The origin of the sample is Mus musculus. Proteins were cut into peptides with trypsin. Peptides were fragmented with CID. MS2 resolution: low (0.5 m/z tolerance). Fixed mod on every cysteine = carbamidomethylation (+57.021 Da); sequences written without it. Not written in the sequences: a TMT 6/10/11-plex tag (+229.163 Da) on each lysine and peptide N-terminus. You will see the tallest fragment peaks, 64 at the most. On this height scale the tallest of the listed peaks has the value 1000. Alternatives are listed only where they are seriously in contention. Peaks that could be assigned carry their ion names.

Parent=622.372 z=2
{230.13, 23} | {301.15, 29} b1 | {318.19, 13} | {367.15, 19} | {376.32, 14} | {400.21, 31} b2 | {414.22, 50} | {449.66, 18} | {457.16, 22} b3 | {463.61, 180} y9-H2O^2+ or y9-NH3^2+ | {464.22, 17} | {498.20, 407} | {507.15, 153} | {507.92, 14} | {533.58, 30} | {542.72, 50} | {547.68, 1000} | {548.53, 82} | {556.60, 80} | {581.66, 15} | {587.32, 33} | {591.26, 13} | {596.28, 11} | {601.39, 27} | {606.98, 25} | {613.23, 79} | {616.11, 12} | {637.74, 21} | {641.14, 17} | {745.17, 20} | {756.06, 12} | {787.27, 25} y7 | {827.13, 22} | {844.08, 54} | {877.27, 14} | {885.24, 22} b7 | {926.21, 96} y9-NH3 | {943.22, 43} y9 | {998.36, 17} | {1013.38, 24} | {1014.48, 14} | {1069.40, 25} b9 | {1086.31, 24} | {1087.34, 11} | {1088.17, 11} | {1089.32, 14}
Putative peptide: AVGPSPFLAR, probability 99%
Modified residues: only the fixed ones
Formula: C55[13C]4H95N14[15N]O14
Monoisotopic mass: 1242.7287 Da
Intensity explained: 16%
Backbone bonds with an ion: 5 of 9
Source protein: Endonuclease/exonuclease/phosphatase family domain-containing protein 1 (Eepd1, Q3TGW2)
Neutral mass: 1242.729 Da
Order taken from the database: P4-F7, L8-A9